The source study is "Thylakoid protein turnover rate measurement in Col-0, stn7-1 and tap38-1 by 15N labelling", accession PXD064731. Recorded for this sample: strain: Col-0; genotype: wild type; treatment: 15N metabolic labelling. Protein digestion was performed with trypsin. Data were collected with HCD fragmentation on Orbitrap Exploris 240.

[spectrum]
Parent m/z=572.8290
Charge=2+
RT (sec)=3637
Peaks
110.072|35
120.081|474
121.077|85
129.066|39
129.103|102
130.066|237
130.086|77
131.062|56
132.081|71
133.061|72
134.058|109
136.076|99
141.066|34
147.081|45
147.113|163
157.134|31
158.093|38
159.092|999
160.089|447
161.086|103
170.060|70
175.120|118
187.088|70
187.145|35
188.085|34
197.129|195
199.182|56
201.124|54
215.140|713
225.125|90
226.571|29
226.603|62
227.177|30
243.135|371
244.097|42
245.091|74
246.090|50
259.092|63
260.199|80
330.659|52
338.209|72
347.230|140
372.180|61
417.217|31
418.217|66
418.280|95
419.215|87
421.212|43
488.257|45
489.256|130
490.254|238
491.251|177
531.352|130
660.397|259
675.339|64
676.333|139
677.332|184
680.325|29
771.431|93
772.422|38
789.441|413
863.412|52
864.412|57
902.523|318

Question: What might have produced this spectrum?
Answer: ELLEELASLK
P(correct): 0.99
Runners-up: none in contention

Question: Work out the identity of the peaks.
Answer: 215.14 -> a2 | 789.44 -> y7 | 243.14 -> b2 | 902.52 -> y8 | 660.40 -> y6 | 147.11 -> y1 | 347.23 -> y3 | 531.35 -> y5 | 129.10 -> y1-H2O | 771.43 -> y7-H2O | 225.13 -> b2-H2O | 260.20 -> y2 | 130.09 -> y1-NH3 | 338.21 -> b3-H2O | 372.18 -> internal LEE

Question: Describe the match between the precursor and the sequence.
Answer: Since the calculated m/z is 572.8266, the error works out to +4.1 ppm.